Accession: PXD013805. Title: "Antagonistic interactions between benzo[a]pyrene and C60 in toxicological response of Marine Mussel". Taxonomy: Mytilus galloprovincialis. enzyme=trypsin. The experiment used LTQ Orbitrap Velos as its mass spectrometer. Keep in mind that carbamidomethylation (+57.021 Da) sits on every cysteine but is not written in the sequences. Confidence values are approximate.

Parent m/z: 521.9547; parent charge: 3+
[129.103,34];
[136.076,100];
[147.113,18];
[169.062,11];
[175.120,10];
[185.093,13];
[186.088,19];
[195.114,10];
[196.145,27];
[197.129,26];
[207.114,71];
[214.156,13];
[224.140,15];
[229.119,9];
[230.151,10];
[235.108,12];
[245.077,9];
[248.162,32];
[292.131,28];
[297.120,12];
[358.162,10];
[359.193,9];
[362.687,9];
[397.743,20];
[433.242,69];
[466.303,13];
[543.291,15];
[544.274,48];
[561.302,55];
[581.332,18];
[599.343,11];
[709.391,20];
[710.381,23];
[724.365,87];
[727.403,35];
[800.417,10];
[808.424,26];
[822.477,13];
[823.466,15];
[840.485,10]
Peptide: QLKLDEIYQGQTK (prob. 99%)
Monoisotopic mass: 1562.8304 Da; Mass error: +7.6 ppm; Share of listed intensity explained: 74%; Protein: Large ribosomal subunit protein uL18 (MGAL_10B016514, A0A8B6GGN9); Location: 112-124; Species: Mytilus galloprovincialis; Neutral mass: 1562.842 Da; Order not fixed by the main ion series: Q1-E6, G10-Q11
Ions assigned: [(129.103, "y1-H2O"), (136.076, "Imm-Y"), (147.113, "y1"), (186.088, "internal QG"), (214.156, "a2"), (224.140, "b2-H2O"), (229.119, "internal LD"), (230.151, "y2-H2O"), (245.077, "internal DE"), (248.162, "y2"), (292.131, "internal YQ"), (358.162, "internal LDE"), (359.193, "y3-NH3"), (362.687, "y6^2+"), (433.242, "y4"), (466.303, "b4-NH3"), (543.291, "y5-H2O"), (544.274, "y5-NH3"), (561.302, "y5"), (581.332, "b5-NH3"), (709.391, "b6-H2O"), (710.381, "b6-NH3"), (724.365, "y6"), (727.403, "b6"), (822.477, "b7-H2O"), (823.466, "b7-NH3"), (840.485, "b7")]